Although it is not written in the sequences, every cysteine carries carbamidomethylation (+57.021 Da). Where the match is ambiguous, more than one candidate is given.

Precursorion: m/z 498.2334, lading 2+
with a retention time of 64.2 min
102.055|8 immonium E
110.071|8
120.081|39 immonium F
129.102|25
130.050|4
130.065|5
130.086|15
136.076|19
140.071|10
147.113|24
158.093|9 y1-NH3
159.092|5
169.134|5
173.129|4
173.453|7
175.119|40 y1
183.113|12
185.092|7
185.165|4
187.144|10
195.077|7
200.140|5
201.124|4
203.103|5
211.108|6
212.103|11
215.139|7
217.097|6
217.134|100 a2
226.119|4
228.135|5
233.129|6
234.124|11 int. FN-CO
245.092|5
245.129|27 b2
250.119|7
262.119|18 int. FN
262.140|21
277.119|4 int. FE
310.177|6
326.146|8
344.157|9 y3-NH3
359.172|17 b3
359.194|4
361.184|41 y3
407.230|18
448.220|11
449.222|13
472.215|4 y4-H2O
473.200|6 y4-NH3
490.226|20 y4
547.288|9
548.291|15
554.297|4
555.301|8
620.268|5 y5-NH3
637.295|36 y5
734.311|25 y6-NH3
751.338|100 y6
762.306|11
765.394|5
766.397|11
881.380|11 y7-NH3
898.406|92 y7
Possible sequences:
- PFNFEGER - 0.99
PTMs: none | Elemental formula: C45H62N12O14 | Theoretical neutral mass: 994.4508 Da | Error: +1.4 ppm | Share of listed intensity explained: 62% | Neutral mass: 994.452 Da | Residues the ladder does not order: G6-E7

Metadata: Biological source: Fusobacterium nucleatum subsp. nucleatum ATCC 23726. The proteins had been digested by trypsin. The mass spectrometer used was Orbitrap Fusion, with HCD as the fragmentation method.